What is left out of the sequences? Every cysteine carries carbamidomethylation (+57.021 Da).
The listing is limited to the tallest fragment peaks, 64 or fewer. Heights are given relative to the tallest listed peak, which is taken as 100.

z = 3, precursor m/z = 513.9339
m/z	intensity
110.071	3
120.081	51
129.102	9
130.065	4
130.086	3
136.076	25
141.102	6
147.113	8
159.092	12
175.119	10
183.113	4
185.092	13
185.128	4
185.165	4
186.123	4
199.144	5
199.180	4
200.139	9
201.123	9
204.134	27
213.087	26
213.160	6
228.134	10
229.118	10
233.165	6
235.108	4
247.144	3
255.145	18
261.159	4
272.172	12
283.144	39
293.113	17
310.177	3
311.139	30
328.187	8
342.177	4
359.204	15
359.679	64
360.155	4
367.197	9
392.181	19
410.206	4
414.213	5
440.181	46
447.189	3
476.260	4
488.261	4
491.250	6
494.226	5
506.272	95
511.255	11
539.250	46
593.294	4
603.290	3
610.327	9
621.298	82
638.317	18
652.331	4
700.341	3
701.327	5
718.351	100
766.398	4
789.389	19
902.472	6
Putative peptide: FYEVVIAPDFSPR - almost certain
Mods: none
Calculated monoisotopic mass: 1538.7769 Da
Precursor mass error: +1.9 ppm
Bonds covered: 11 of 12
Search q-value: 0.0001
Stretches of unproven order: F1-Y2
Interpreted peaks:
m/z 175.119: y1
m/z 272.172: y2
m/z 359.204: y3
m/z 506.272: y4
m/z 621.298: y5
m/z 718.351: y6
m/z 359.679: y6^2
m/z 789.389: y7
m/z 902.472: y8
m/z 311.139: b2
m/z 440.181: b3
m/z 539.250: b4
m/z 638.317: b5
m/z 255.145: y2-NH3
m/z 342.177: y3-NH3
m/z 488.261: y4-H2O
m/z 603.290: y5-H2O
m/z 700.341: y6-H2O
m/z 701.327: y6-NH3
m/z 283.144: a2
m/z 511.255: a4
m/z 610.327: a5
m/z 185.092: internal-SP
m/z 185.128: internal-IA
m/z 185.165: internal-VI-CO
m/z 199.144: internal-VV
m/z 201.123: internal-EV-CO
m/z 213.087: internal-PD
m/z 213.160: internal-VI
m/z 229.118: internal-EV
m/z 235.108: internal-FS
m/z 293.113: internal-YE
m/z 310.177: internal-EVV-H2O
m/z 328.187: internal-EVV
m/z 360.155: internal-PDF
m/z 392.181: internal-YEV
m/z 447.189: internal-PDFS
m/z 491.250: internal-YEVV
m/z 120.081: imm. F
m/z 136.076: imm. Y

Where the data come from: In terms of species, the sample is from Dehalobacter restrictus. Digestion: trypsin. MS instrument: Orbitrap Exploris 480 | fragmentation: HCD.